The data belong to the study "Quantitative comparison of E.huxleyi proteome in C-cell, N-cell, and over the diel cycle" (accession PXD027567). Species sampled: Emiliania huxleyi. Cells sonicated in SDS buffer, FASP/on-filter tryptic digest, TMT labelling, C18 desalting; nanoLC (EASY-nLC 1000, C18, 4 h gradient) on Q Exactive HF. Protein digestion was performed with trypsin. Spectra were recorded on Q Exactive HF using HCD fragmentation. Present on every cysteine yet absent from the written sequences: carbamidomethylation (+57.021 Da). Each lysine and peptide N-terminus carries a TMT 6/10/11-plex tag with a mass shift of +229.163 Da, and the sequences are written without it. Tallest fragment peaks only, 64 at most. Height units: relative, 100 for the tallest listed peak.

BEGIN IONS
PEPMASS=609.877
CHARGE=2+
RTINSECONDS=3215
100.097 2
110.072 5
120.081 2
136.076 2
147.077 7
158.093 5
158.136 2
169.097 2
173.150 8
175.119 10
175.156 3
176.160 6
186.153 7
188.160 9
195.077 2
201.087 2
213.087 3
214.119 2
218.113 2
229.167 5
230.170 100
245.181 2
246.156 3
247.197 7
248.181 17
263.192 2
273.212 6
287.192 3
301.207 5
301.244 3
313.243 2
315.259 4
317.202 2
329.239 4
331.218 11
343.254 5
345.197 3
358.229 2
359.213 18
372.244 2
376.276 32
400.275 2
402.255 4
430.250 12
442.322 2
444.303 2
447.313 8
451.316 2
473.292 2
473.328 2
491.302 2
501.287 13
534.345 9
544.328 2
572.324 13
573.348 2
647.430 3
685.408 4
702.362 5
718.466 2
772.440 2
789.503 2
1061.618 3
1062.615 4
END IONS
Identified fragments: intact tag = 230.170 | y1 = 376.276 | b1 = 359.213 | b3 = 501.287 | b4 = 572.324 | b2 = 430.250 | a1 = 331.218 | y3 = 534.345 | y2 = 447.313 | b5 = 685.408 | a2 = 402.255 | y4 = 647.430 | b6 = 772.440 | a3 = 473.292 | y5 = 718.466 | y6 = 789.503 | a4 = 544.328 | internal AAA = 214.119
Possible peptides: {"EAAALSAK": 0.99}
Modified residues: only the fixed ones; Intensity explained: 57%; Order not fixed by the main ion series: none